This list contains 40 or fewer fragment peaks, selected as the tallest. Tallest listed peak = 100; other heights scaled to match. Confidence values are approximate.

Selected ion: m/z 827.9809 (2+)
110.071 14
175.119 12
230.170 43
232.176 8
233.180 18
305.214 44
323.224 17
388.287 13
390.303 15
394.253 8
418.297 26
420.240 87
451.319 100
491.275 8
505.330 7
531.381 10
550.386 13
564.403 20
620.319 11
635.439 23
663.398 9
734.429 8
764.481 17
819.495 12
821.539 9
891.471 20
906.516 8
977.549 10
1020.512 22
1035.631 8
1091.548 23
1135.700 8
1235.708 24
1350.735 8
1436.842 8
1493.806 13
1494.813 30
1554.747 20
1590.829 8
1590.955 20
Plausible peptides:
  (tmtpro)-N(deam)AESAIEALK(tmtpro) - 99%
PTMs: a TMTpro tag on the N-terminus, deamidation on N1 and a TMTpro tag on K10; Molecular formula: C60[13C]14H125N13[15N]4O24; Precursor mass error: +2.3 ppm; Explained intensity: 52%; Bonds covered: 7 of 9; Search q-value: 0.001; From protein: Sarcoplasmic/endoplasmic reticulum calcium ATPase 3 (Atp2a3, Q64518); Protein positions: 111-120; Organism: Mus musculus; Residues the ladder does not order: S4-I6
Peaks accounted for:
| m/z | ion |
|---|---|
| 451.319 | y1 |
| 564.403 | y2 |
| 635.439 | y3 |
| 764.481 | y4 |
| 1035.631 | y7 |
| 1235.708 | y9 |
| 420.240 | b1 |
| 491.275 | b2 |
| 620.319 | b3 |
| 891.471 | b6 |
| 1020.512 | b7 |
| 1091.548 | b8 |
| 305.214 | tag ion |

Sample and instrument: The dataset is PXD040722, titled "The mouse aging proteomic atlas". The sample was prepared from Mus musculus. Experimental condition: strain: C57BL/6J; genotype: wild type; mixed in run: ages 6, 15, 24 and 30 months. Cleaved with trypsin. Instrument used: Orbitrap Fusion Lumos.